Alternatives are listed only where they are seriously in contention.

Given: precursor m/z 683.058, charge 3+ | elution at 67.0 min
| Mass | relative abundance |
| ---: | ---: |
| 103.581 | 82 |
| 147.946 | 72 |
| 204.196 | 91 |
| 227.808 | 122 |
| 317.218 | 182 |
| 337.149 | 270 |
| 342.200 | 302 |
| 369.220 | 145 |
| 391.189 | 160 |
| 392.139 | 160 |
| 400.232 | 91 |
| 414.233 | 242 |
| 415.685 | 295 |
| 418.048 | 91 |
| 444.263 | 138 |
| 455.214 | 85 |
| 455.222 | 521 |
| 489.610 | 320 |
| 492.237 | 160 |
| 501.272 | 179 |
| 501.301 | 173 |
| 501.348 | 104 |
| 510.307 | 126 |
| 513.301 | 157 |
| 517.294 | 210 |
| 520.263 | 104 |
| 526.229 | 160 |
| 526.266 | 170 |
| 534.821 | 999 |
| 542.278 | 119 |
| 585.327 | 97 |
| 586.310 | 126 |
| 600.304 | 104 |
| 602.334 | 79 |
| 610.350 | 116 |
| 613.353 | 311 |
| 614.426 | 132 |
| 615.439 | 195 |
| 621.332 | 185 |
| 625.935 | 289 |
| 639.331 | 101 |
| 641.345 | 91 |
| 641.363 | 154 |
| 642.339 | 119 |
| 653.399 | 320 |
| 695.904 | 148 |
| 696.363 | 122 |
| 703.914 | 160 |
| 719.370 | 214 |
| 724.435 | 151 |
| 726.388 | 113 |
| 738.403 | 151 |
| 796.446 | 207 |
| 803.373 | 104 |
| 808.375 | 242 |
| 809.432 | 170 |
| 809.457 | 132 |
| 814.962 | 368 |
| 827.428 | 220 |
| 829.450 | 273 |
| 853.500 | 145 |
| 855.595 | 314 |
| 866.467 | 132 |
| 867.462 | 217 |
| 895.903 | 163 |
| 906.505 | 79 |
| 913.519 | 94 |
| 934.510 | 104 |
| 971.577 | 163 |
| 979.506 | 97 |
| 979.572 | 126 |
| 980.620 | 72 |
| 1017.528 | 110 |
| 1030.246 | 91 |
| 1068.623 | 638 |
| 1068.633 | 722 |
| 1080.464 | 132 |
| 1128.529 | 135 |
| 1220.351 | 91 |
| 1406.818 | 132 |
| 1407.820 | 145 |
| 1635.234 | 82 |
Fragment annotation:
  317.218 y3
  501.348 y5
  614.426 y6
  971.577 y9
  1068.633 y10
  534.821 y10++
  1406.818 y13
  703.914 y13++
  641.345 b6
  738.403 b7
  866.467 b8
  613.353 a6
  1407.820 y13 isotope
Proposed sequence: GIIVEEPQIPDEIIAIVAK (confidence 0.90)
Molecular formula: C94H159N21O29; Observed mass: 2046.152 Da

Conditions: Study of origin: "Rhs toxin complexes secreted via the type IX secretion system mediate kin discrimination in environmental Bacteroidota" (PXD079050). The sample originates from Chryseobacterium nematophagum. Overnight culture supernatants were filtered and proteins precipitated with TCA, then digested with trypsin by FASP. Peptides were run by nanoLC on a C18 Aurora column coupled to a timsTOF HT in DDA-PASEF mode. Experimental condition: material: culture supernatant (secreted proteins); genotype: wild type; time: overnight culture; extract: TCA precipitation. The sample was digested using trypsin. Acquired on timsTOF HT.